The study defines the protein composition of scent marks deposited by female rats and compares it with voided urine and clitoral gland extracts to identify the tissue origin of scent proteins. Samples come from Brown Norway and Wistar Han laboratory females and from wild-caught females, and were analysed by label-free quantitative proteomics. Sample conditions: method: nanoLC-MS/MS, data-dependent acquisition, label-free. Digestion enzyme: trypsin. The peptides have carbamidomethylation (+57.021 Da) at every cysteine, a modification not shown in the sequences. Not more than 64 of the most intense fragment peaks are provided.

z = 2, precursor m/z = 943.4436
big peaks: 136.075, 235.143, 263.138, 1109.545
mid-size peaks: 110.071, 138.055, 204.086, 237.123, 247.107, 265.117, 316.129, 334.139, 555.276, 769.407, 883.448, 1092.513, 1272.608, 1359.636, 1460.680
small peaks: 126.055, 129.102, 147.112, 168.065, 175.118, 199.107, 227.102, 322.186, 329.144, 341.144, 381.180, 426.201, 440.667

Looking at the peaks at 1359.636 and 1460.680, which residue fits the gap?
Difference 101.044, in line with threonine (T) (residue mass 101.048).

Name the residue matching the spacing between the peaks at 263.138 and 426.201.
The difference is 163.063, which corresponds to tyrosine (Y), residue mass 163.063.

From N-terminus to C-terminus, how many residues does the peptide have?
Number of residues: 15.

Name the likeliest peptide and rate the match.
YVYTSYPENPNHVFR (prob. 0.99)

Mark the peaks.
110.071 is imm H; 136.075 is imm Y; 175.118 is y1+; 199.107 is internal-PE-CO; 227.102 is internal-PE; 235.143 is a2+; 237.123 is internal-YT-CO; 247.107 is internal-YT-H2O; 263.138 is b2+; 265.117 is internal-YT; 322.186 is y2+; 341.144 is internal-PEN; 426.201 is b3+; 555.276 is y9++; 769.407 is y6+; 883.448 is y7+; 1092.513 is y9-NH3+; 1109.545 is y9+; 1272.608 is y10+; 1359.636 is y11+; 1460.680 is y12+

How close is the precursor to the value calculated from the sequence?
We calculate m/z 943.4470, so the error is -3.6 ppm.

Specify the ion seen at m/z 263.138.
The ion observed at m/z 263.138 is b2+. It represents the first 2 residues (YV), charge 1+.